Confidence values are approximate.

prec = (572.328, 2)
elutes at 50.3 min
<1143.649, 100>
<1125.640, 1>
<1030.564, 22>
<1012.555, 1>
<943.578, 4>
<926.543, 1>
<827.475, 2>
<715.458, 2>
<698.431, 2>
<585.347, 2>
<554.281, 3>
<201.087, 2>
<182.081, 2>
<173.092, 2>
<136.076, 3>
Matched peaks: 715.458 = y6, 943.578 = y8 +VE, 201.087 = b2 +AE, 1012.555 = b9, 585.347 = y5-NH3, 698.431 = y6-NH3, 827.475 = y7-NH3, 926.543 = y8-NH3, 173.092 = a2, 1143.649 = p
Best hit: AEVELSARRL
Probability: 0.90
Chemical formula: C48H86N16O16
Calculated monoisotopic mass: 1142.6408 Da
Share of listed intensity explained: 80%
Bonds covered: 3 of 9
Source protein: Aldehyde dehydrogenase family 16 member A1 (ALDH16A1, Q8IZ83)
Protein positions: 622-631
Measured neutral mass: 1142.641 Da
Residues the ladder does not order: A1-E2, V3-E4, L5-R9

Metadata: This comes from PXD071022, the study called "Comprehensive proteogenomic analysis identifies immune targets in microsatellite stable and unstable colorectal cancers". The sample comes from Homo sapiens. The sample: material: primary tumor tissue (sigmoid colon); clinical group: colon adenocarcinoma; extract: HLA class I peptides (W6/32 immunoprecipitation). Measurement was carried out with no protease digestion. Acquisition was done on Orbitrap Ascend.